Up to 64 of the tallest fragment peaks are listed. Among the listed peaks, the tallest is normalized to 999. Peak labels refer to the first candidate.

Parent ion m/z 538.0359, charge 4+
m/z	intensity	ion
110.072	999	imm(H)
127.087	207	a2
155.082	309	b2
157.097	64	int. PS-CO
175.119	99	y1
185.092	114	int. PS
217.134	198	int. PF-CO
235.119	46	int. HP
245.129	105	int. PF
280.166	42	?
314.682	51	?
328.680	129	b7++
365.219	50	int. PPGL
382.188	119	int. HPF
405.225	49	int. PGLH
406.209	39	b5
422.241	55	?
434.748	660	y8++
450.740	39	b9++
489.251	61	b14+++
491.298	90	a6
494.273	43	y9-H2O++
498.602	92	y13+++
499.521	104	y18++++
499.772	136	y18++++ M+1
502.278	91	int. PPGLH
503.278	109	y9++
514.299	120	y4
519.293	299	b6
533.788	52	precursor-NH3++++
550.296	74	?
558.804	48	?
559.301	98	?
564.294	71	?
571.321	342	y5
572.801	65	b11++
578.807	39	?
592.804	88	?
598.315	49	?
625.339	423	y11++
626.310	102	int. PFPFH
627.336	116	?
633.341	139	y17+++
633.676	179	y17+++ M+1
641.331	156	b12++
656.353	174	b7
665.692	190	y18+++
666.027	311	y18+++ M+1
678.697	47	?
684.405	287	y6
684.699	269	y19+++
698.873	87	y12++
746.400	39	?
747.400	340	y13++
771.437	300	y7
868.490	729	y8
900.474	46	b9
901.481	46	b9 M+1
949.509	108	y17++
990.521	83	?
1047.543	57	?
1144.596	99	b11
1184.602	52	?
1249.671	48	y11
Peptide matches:
- PGPPGLHPFPFHPSLGPLER | 90%
Mods: none | Monoisotopic mass: 2148.1269 Da | Error: -5.8 ppm | Share of listed intensity explained: 90% | From protein: Atrophin-1 (ATN1, P54259) | Observed mass: 2148.114 Da

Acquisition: The analysed material came from Homo sapiens. Recorded for this sample: strain: U2OS; material: cells; extract: SUMO-modified peptides enriched; method: Q Exactive HF, fractionated; fraction: fraction 6. Spectra were acquired by HCD fragmentation.